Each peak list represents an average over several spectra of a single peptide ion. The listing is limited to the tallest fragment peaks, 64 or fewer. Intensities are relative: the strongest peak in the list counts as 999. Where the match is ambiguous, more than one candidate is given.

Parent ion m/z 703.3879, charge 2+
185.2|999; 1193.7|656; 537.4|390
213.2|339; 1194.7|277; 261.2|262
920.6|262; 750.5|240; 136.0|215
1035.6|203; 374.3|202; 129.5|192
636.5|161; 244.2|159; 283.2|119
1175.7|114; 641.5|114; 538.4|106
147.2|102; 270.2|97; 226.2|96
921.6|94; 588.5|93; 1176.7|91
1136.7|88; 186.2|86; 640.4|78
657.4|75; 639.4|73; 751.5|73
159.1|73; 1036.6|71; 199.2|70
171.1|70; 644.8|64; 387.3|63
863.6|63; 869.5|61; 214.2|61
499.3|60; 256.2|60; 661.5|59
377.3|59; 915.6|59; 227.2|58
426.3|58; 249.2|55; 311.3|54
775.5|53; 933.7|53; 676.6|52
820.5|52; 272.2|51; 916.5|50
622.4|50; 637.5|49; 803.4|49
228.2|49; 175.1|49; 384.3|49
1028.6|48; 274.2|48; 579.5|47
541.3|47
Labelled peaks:
147.2: y1 +K
261.2: y2 +N
374.3: y3 +L
537.4: y4 +Y
636.5: y5 +V
750.5: y6 +N
863.6: y7 +L
920.6: y8 +G
1035.6: y9 +D
1136.7: y10 +T
1193.7: y11 +G
213.2: b2 +VL
270.2: b3 +G
869.5: b9
244.2: y2-NH3
1175.7: y11-H2O
588.5: y11-H2O(2+)
185.2: a2
538.4: y4 isotope
637.5: y5 isotope
751.5: y6 isotope
921.6: y8 isotope
1036.6: y9 isotope
1194.7: y11 isotope
Best match: VLGTDGLNVYLNK
Certainty: 99%
Not ruled out: -
Mods: none
Chemical formula: C63H104N16O20
Monoisotopic mass: 1404.7613 Da
Bond coverage: 11 of 12
Protein match: Casein kinase II subunit alpha (ACK2, P28523)
Residues: 243-255
Residues whose order the peaks leave open: V1-L2

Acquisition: The sample material stems from Zea mays. MS/MS fragmentation: HCD. Low-resolution MS/MS; allow 0.5 m/z on fragment masses.